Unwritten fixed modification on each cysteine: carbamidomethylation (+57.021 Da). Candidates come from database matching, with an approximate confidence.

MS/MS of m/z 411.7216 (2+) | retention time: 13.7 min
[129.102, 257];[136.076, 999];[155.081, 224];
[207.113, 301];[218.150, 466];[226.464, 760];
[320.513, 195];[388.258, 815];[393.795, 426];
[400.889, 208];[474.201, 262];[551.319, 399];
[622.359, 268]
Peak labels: 129.10: y1-H2O, 136.08: imm. Y, 218.15: y2, 388.26: y4, 474.20: b5-H2O, 551.32: y5, 622.36: y6
Putative IDs:
1. EAAYGLAK - firm
Molecular formula: C37H59N9O12
Monoisotopic mass: 821.4283 Da
Error: +0.4 ppm
Share of listed intensity explained: 62%
Bond coverage: 4 of 7
Measured neutral mass: 821.429 Da
Order not shown by the fragments: E1-A2, G5-L6, A7-K8

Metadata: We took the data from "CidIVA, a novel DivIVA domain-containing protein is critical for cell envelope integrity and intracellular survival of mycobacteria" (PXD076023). Sample details: organism: Mycobacterium smegmatis; material: cell lysate immunoprecipitate; treatment: anti-FLAG pull-down; time: 12 h growth. The protein sample was treated with trypsin for digestion. Measured on orbitrap (HCD).